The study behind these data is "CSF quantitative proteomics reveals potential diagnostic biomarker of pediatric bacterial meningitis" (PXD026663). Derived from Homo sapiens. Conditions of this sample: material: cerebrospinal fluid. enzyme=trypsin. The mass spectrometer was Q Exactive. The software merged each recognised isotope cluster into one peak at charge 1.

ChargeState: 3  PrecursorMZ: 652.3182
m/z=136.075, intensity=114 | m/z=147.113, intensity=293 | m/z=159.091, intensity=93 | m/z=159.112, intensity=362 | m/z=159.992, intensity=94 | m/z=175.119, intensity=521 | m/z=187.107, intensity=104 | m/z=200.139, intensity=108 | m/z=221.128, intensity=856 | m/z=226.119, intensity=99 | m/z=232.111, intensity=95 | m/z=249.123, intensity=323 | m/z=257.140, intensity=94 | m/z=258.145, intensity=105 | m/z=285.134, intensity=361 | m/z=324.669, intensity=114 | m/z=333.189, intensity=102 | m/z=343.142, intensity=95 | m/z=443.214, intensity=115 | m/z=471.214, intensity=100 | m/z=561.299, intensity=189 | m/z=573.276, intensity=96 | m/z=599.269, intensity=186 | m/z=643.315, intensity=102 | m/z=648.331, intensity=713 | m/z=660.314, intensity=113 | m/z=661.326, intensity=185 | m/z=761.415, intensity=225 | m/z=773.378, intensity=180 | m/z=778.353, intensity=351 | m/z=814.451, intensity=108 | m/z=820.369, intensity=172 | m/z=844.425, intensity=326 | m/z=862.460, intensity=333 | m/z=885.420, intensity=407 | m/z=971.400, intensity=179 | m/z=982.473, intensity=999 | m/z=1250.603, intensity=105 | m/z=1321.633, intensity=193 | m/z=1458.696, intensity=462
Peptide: TFTFHADIC(+57.02)TLSEKER
Chance of being right: 0.99
Other contenders: none close
Calculated mass: 1953.9255 Da
Error: +3.7 ppm
Explained intensity: 51%
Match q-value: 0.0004
Protein match: Albumin (ALB, P02768)
Species: Homo sapiens
Termini: one end was not made by the enzyme
Order taken from the database: T1-F2, T3-F4, I8-C9, E13-E15
Peak labels: 175.12: y1+ | 221.13: a2+ | 249.12: b2+ | 257.14: FH-CO internal | 258.15: EK internal | 285.13: FH internal | 324.67: y5++ | 561.30: y4+ | 648.33: y5+ | 661.33: y11++ | 761.42: y6+ | 820.37: b7+ | 862.46: y7+ | 1250.60: y10+ | 1321.63: y11+ | 1458.70: y12+